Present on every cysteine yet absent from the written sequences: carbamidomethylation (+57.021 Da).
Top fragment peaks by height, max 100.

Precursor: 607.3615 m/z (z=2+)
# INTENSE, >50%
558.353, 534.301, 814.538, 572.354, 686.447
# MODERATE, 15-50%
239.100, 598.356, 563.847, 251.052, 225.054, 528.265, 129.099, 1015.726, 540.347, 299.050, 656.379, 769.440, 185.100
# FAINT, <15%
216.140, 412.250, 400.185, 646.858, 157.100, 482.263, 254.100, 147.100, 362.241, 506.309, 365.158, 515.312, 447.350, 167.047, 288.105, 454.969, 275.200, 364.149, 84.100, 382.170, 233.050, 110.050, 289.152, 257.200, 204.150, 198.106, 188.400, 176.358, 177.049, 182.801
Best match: SPSQKKPVSKK (prob. 0.99)
Mods: none
Precursor error: -8.7 ppm
Explained intensity: 55%
Cleavages seen: 7 of 10
Protein: Core histone macro-H2A.1 (MACROH2A1, O75367)
Residues: 138-148
Precursor neutral mass: 1212.708 Da
Marked peaks:
ion	m/z
a2	157.10
y3	362.24
b4-18	382.17
b4	400.19
internal KPVS	412.25
y9-18(2+)	506.31
y9(2+)	515.31
b5	528.27
b10(2+)	534.30
y5-18	540.35
y5	558.35
y10(2+)	563.85
p-18(2+)	598.36
b6	656.38
y6	686.45
y7	814.54

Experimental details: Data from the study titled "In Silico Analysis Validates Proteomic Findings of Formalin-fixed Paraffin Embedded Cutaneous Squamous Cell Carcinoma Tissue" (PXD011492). The material is from Homo sapiens. Proteolysis was carried out with trypsin. Source instrument: LTQ Orbitrap.